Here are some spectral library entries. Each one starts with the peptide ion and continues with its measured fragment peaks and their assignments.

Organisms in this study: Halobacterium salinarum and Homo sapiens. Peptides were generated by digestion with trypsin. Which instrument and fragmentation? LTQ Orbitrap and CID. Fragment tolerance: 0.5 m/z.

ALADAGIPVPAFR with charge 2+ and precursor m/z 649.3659
227.90; 2 | 322.10; 1 "y(2)"
327.16; 7 | 328.10; 2
373.04; 3 | 426.00; 7
426.95; 2 | 428.14; 1
442.10; 3 "b(5)" | 463.04; 4
481.12; 1 | 483.15; 4
484.01; 2 | 490.21; 13 "y(4)"
499.10; 3 "b(6)" | 500.22; 2
517.19; 1 | 518.08; 7
523.10; 4 | 541.22; 1
584.15; 6 "a(7)" | 589.28; 1 "y(5)"
594.22; 8 "b(7)-H2O" | 612.15; 57 "b(7)"
630.17; 2 | 631.14; 3
640.40; 2 | 686.30; 100 "y(6)"
686.84; 3 | 790.22; 1
799.42; 3 "y(7)" | 808.26; 8 "b(9)"
856.42; 9 "y(8)" | 865.63; 2
927.58; 2 | 1123.08; 1
Reliability: secure, 99%